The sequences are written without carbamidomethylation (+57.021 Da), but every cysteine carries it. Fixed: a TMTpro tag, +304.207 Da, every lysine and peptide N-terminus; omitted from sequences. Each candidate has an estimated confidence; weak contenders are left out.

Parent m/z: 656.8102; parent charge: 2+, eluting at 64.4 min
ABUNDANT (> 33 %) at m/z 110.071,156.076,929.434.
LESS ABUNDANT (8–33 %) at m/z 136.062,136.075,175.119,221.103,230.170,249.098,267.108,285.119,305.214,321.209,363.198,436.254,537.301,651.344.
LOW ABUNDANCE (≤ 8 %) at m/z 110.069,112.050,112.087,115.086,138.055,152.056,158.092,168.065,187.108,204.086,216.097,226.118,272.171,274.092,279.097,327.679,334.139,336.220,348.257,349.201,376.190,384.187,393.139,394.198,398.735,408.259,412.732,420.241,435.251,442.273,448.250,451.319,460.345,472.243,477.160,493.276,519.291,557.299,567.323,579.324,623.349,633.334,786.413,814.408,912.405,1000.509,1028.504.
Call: MTNYDVEH 0.99
Share of listed intensity explained: 67%; From protein: Annexin A6 (ANXA6, P08133); Protein positions: 569-576; Taxon: Homo sapiens; Observed mass: 1311.606 Da; Specificity: one end was not made by the enzyme; Stretches of unproven order: none
Peaks accounted for: 110.07: Imm-H | 136.08: Imm-Y | 156.08: y1 | 216.10: TN internal | 267.11: y2-18 | 279.10: YD internal | 285.12: y2 | 305.21: cleaved tag | 384.19: y3 | 393.14: NYD internal | 408.26: a1 | 436.25: b1 | 519.29: b2-18 | 537.30: b2 | 623.35: a3 | 633.33: b3-18 | 651.34: b3 | 786.41: a4 | 814.41: b4 | 912.41: b5-17 | 929.43: b5 | 1000.51: a6 | 1028.50: b6

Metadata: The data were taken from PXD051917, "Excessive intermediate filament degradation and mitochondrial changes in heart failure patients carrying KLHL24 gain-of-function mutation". The sample was prepared from Homo sapiens. The proteins underwent trypsin digestion. Spectra were acquired by HCD fragmentation; the instrument was Orbitrap Exploris 480.